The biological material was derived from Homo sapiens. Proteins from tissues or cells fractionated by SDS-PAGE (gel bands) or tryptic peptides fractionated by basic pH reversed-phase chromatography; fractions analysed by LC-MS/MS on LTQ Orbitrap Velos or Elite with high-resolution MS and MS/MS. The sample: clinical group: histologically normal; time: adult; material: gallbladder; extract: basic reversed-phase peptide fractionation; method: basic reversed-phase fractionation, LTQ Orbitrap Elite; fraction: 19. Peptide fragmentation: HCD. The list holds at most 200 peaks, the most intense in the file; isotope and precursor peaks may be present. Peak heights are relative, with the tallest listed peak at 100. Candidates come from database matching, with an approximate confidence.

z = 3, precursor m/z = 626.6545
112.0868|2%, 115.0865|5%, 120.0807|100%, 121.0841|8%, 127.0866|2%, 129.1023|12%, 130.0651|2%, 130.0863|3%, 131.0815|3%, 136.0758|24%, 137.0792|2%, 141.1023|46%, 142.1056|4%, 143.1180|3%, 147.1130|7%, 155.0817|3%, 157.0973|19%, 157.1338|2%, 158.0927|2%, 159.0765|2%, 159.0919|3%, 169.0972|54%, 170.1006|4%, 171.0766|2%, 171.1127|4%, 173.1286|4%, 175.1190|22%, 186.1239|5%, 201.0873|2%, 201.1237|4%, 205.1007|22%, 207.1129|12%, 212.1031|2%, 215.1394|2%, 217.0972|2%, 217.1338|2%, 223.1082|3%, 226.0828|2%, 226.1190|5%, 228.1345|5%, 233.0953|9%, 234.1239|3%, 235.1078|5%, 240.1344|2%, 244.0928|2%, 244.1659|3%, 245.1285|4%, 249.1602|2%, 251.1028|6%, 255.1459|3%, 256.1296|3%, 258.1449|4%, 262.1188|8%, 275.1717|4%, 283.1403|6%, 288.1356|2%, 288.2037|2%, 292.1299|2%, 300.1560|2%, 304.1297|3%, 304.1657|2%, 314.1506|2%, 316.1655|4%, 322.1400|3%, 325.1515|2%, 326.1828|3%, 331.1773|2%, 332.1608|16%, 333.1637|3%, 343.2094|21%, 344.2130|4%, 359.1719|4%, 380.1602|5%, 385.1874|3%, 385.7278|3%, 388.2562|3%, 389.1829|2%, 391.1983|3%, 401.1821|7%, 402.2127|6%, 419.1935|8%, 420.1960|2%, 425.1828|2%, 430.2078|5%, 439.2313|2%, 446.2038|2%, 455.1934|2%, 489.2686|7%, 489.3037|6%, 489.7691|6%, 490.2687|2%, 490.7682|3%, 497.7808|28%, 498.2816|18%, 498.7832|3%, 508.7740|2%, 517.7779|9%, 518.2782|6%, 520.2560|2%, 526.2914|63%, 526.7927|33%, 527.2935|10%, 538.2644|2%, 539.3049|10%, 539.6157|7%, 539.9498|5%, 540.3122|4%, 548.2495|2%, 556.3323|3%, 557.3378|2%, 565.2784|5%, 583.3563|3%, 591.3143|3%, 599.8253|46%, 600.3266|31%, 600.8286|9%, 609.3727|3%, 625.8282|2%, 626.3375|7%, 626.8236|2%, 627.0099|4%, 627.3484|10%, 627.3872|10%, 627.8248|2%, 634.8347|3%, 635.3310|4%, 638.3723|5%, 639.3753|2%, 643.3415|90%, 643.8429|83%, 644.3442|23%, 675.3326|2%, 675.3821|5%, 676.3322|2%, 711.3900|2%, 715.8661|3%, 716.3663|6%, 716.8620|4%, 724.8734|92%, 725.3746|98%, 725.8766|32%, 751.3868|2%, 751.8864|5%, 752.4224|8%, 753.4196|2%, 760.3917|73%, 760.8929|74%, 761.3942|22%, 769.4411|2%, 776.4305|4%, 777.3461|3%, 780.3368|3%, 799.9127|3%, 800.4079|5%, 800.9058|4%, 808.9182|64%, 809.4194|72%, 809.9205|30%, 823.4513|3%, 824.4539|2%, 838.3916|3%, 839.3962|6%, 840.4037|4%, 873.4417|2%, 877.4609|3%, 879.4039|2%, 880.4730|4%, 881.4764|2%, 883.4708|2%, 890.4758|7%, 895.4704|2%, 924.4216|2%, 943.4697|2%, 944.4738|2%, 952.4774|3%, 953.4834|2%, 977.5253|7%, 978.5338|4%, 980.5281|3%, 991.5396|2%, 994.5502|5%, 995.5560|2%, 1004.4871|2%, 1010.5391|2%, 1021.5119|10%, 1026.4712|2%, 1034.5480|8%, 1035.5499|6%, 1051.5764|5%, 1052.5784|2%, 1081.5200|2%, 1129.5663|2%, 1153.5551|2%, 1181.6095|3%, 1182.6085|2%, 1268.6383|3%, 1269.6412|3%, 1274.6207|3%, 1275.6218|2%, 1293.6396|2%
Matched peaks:
120.08	immonium F
725.37	y14++ isotope
724.87	y14++
643.34	y13++
643.84	y13++ isotope
760.89	y15++ isotope
760.39	y15++
809.42	y16++ isotope
808.92	y16++
526.29	y11++
169.10	int PA
599.83	y12++
141.10	int PA-CO
526.79	y11++ isotope
725.88	y14++ 2nd isotope
600.33	y12++ isotope
809.92	y16++ 2nd isotope
497.78	y10++
136.08	immonium Y
644.34	y13++ 2nd isotope
761.39	y15++ 2nd isotope
175.12	y1+
343.21	y3+
157.10	int VG
498.28	y10++ isotope
332.16	int PAY
129.10	int VG-CO
207.11	int AY-CO
527.29	y11++ 2nd isotope
539.30	y5-NH3+
600.83	y12++ 2nd isotope
517.78	y11-NH3++
262.12	b3+
419.19	int PAYS
752.42	y7-NH3+
1034.55	y11-NH3+
121.08	immonium F isotope
539.62	y16+++
489.27	y10-NH3++
977.53	y10-NH3+
518.28	y11-NH3++ isotope
251.10	int YS
402.21	a5+
716.37	y14-NH3++
489.77	y10-NH3++ isotope
1035.55	y11-NH3+ isotope
283.14	int GPGA
638.37	y6-NH3+
226.12	int PGA
235.11	int AY
800.41	y16-NH3++
539.95	y16+++ isotope
1051.58	y11+
430.21	b5+
994.55	y10+
170.10	int PA isotope
716.86	y14-NH3++ isotope
359.17	b4+
880.47	y9-NH3+
316.17	int FPA
978.53	y10-NH3+ isotope
245.13	int FP
142.11	int PA-CO isotope
344.21	y3+ isotope
540.31	y5-NH3+ isotope
635.33	y13-NH3++ isotope
800.91	y16-NH3++ isotope
1181.61	y12-NH3+
1268.64	y13-NH3+
715.87	y14-H2O++
634.83	y13-NH3++
326.18	y3-NH3+
155.08	int GP
1269.64	y13-NH3+ isotope
322.14	int AYS
223.11	int YS-CO
333.16	int PAY isotope
234.12	a3+
556.33	y5+
498.78	y10++ 2nd isotope
304.13	int AYS-H2O
591.31	y12-NH3++
823.45	y8-NH3+
799.91	y16-H2O++
420.20	int PAYS isotope
212.10	int GPG
389.18	int SFGP
1182.61	y12-NH3+ isotope
751.39	y15-H2O++
331.18	a4+
753.42	y7-NH3+ isotope
639.38	y6-NH3+ isotope
873.44	y17-H2O++
1052.58	y11+ isotope
137.08	immonium Y isotope
995.56	y10+ isotope
881.48	y9-NH3+ isotope
490.27	y10-NH3++ 2nd isotope
292.13	int SFG
824.45	y8-NH3+ isotope
158.09	y1-NH3+
439.23	int PGANV
455.19	int YSFG
769.44	y7+
127.09	int GP-CO
112.09	immonium R-NH3
217.13	int FP-CO
Peptide matches:
- GGFPAYSFGPGANVGRPAR [99%]
Modifications: none | Molecular formula: C85H124N26O23 | Error: +4.5 ppm | Matched intensity: 83% | Bonds covered: 11 of 18 | Protein: Collagen alpha-1(XV) chain (COL15A1, P39059) | Location: 62-80 | Order taken from the database: G1-F3, P10-A12, N13-V14, G15-R16, P17-A18